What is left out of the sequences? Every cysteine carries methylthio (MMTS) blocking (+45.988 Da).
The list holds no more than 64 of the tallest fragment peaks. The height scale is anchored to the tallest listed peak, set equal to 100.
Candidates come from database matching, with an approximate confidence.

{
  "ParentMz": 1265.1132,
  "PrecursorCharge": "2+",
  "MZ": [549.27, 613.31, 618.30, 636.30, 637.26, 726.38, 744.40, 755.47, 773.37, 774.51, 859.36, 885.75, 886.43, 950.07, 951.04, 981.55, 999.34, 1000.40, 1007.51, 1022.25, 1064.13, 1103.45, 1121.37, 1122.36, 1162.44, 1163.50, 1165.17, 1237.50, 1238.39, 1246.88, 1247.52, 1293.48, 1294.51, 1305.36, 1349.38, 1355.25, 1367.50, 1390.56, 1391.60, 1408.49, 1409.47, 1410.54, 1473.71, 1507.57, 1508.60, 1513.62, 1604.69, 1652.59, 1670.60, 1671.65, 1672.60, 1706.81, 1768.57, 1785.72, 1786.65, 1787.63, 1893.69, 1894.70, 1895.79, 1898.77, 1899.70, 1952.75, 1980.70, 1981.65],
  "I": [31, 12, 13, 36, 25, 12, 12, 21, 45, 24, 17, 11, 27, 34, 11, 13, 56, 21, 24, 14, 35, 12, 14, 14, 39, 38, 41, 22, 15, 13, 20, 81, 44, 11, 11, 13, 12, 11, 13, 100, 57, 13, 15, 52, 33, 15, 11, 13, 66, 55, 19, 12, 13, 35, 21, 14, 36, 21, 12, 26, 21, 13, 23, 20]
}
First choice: SLSDLDLDYVDMYLIH[Oxidation]APFGTK [tentative] or SLSDLDLDYVDMYLIHAP[Oxidation]FGTK [tentative]
The site of the modification is ambiguous.
Protein: NADP-dependent oxidoreductase domain-containing protein (BEMITA_LOCUS11961, A0A9P0AK84)
Taxon: Bemisia tabaci
Peak identities (top candidate): 549.27 y5 | 773.37 y7 | 886.43 y8 | 999.34 y9 | 1162.44 y10 | 1293.48 y11 | 1408.49 y12 | 1507.57 y13 | 1670.60 y14 | 1785.72 y15 | 1898.77 y16 | 950.07 y16++ | 1007.51 y17++ | 1064.13 y18++ | 1165.17 y20++ | 859.36 b8 | 1022.25 b9 | 1121.37 b10 | 1367.50 b12 | 1980.70 b17 | 1390.56 y12-H2O | 1652.59 y14-H2O | 1768.57 y15-NH3 | 1103.45 b10-H2O | 1349.38 b12-H2O | 1952.75 a17 | 774.51 y7 M+1 | 1000.40 y9 M+1 | 1294.51 y11 M+1 | 1409.47 y12 M+1 | 1508.60 y13 M+1 | 1671.65 y14 M+1 | 1786.65 y15 M+1 | 1899.70 y16 M+1 | 1981.65 b17 M+1

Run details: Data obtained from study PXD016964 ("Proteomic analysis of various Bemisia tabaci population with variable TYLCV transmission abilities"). The origin of the sample is Bemisia tabaci. Conditions of this sample: material: whole adult insects; medium: cotton seedlings. The digestion used trypsin. The experiment used LTQ Orbitrap Velos as its mass spectrometer. Low-resolution MS/MS; allow 0.5 m/z on fragment masses.